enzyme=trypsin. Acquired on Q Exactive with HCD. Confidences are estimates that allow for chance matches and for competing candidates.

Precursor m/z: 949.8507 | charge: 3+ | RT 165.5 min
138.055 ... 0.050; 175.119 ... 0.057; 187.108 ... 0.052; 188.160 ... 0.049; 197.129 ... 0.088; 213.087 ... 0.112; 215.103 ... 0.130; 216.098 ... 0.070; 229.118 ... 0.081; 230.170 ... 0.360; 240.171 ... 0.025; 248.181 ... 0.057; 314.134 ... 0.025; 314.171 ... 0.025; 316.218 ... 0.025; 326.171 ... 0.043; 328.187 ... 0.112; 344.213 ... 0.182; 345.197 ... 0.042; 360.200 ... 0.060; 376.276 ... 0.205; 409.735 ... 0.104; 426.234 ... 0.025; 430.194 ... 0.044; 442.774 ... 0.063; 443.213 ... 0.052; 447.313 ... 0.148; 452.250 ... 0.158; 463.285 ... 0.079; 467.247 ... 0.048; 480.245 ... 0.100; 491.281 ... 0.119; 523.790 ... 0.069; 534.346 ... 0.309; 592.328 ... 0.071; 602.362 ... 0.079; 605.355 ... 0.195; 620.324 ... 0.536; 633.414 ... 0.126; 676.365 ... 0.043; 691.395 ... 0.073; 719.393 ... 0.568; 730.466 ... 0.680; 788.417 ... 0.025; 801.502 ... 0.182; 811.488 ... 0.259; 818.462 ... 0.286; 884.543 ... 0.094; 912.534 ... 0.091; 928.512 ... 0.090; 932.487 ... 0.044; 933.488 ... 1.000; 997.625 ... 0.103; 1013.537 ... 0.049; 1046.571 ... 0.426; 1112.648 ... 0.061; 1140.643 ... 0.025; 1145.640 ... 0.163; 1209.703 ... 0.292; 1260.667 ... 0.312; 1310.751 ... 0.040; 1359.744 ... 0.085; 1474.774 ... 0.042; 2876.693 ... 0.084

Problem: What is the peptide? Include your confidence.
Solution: (tmt)-NFEVVDLVDVNTPDLM(ox)APVSAK(tmt) 90%

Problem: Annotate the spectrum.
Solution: 376.276 (y_1), 447.313 (y_2), 534.346 (y_3), 633.414 (y_4), 730.466 (y_5), 801.502 (y_6), 344.213 (b_1), 491.281 (b_2), 620.324 (b_3), 719.393 (b_4), 818.462 (b_5), 933.488 (b_6), 1046.571 (b_7), 1145.640 (b_8), 1260.667 (b_9), 1359.744 (b_10), 884.543 (y_7-CH4SO), 997.625 (y_8-CH4SO), 1112.648 (y_9-CH4SO), 1209.703 (y_10-CH4SO), 1310.751 (y_11-CH4SO), 316.218 (a_1), 463.285 (a_2), 592.328 (a_3), 691.395 (a_4), 928.512 (precursor-CH4SO+++), 187.108 (int VS), 197.129 (int PV), 213.087 (int PD), 215.103 (int VD), 216.098 (int NT), 229.118 (int EV), 314.134 (int TPD), 314.171 (int VVD), 326.171 (int PDL), 328.187 (int EVV), 430.194 (int DVNT), 443.213 (int EVVD), 230.170 (intact tag)